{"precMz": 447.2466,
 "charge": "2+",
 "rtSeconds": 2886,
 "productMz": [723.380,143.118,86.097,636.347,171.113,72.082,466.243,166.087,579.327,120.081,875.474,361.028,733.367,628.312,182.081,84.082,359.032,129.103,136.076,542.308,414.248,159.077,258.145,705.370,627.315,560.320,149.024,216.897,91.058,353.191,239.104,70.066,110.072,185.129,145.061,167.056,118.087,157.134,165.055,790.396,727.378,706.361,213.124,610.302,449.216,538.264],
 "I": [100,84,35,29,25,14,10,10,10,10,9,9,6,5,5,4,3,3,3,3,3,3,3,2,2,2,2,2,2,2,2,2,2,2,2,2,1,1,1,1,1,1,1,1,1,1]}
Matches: {"GLSGIRAGY": 0.99}
Formula: C39H64N12O12; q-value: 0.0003; From protein: Ankyrin repeat domain-containing protein 11 (ANKRD11, Q6UB99); Protein positions: 101-109; Protein's organism: Homo sapiens
Fragment ions:
| m/z | ion |
|---|---|
| 86.097 | L/I immonium |
| 136.076 | Y immonium |
| 143.118 | a2 |
| 145.061 | internal SG |
| 171.113 | b2 |
| 182.081 | y1 |
| 239.104 | y2 |
| 258.145 | b3 |
| 353.191 | y7-H2O(2+) |
| 414.248 | internal SGIR |
| 449.216 | y4-NH3 |
| 466.243 | y4 |
| 579.327 | y5 |
| 636.347 | y6 |
| 705.370 | y7-H2O |
| 723.380 | y7 |

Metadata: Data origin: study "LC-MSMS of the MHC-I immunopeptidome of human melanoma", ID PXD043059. Origin (species): Homo sapiens. Sample conditions: extract: MHC class I immunoprecipitated peptides. Protease treatment was omitted before the peptides were measured. The instrument used was orbitrap.